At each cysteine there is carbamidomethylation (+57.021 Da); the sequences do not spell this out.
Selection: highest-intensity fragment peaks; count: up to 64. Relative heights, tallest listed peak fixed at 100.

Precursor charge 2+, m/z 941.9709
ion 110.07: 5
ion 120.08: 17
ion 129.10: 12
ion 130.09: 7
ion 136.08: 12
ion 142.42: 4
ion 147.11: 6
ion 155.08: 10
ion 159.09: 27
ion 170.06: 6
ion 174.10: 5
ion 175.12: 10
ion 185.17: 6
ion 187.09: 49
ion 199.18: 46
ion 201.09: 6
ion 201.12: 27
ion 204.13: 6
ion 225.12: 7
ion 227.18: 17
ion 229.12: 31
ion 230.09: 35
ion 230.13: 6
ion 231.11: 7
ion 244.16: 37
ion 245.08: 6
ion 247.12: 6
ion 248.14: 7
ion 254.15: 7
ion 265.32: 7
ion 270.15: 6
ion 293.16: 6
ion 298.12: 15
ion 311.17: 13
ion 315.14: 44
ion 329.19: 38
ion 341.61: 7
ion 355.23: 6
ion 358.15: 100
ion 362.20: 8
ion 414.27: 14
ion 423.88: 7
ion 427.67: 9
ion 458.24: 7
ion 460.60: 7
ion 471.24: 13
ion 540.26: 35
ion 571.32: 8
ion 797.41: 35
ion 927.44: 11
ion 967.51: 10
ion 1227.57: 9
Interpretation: [+43.0058]-WQLSVATEQPELEGPR
Confidence: moderate, 80%
Neutral mass: 1881.927 Da
Fragment annotation: {"immonium W": 159.09, "y1": 175.12, "b1": 230.09, "y3": 329.19, "b2": 358.15, "y4": 458.24, "b3": 471.24, "b4-H2O": 540.26, "y5": 571.32, "y7": 797.41}

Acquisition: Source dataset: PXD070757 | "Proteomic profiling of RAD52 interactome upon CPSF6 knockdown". This sample is of Homo sapiens origin. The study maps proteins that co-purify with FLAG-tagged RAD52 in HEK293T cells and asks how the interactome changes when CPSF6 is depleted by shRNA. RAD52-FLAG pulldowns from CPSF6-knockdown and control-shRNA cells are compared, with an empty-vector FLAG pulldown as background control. Conditions of this sample: strain: HEK293T; material: cells; treatment: RAD52-FLAG bait; extract: anti-FLAG immunoprecipitation. The digesting enzyme was trypsin. Which instrument and fragmentation? Q Exactive and HCD.